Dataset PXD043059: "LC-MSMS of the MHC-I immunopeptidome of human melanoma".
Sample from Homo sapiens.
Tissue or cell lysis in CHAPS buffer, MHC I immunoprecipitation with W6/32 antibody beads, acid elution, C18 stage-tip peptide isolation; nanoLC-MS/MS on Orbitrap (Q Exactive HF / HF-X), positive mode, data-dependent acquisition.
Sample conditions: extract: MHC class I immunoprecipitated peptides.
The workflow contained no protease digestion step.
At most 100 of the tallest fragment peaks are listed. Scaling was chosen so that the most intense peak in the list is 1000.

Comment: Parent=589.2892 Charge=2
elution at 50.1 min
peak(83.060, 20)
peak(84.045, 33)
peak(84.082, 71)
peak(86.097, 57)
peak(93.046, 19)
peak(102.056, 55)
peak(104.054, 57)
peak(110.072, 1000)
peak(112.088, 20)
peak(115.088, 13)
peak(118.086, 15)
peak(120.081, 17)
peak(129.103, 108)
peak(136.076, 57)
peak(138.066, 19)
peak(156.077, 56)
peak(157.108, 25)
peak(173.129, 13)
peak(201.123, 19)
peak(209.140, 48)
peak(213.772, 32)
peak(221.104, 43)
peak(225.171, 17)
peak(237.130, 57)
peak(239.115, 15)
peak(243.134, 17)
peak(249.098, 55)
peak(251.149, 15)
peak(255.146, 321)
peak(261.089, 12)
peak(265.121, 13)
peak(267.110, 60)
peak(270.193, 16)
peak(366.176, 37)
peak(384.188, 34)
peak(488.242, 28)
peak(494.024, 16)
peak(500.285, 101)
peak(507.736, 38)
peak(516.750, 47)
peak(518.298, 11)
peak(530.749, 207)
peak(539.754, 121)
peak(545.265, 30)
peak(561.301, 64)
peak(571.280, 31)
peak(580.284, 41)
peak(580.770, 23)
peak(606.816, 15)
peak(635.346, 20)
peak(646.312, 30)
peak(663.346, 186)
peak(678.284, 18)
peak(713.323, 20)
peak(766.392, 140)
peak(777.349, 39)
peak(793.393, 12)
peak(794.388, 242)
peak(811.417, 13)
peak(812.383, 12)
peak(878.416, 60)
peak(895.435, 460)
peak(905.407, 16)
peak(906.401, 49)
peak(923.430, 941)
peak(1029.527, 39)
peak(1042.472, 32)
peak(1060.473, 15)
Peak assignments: 118.086 -> y1 +V, 255.146 -> y2 +H, 384.188 -> y3 +E, 270.193 -> b2 +RI, 500.285 -> b4 +TE, 663.346 -> b5 +Y, 794.388 -> b6 +M, 923.430 -> b7 +E, 530.749 -> b8^2 +H, 366.176 -> y3-H2O, 906.401 -> b7-NH3, 1042.472 -> b8-H2O, 766.392 -> a6, 895.435 -> a7, 580.284 -> prec-H2O^2, 580.770 -> prec-NH3^2, 239.115 -> internal EH-CO, 249.098 -> internal EH-H2O, 261.089 -> internal ME, 267.110 -> internal EH, 84.045 -> imm(E-H2O), 86.097 -> imm(L/I), 102.056 -> imm(E), 104.054 -> imm(M), 110.072 -> imm(H), 112.088 -> imm(R-NH3), 136.076 -> imm(Y)
Likeliest peptide: RITEYMEHV
Confidence: very high, 99%
Mods: none | Chemical formula: C51H80N14O16S | Precursor error: +3.5 ppm | Bond coverage: 6 of 8 | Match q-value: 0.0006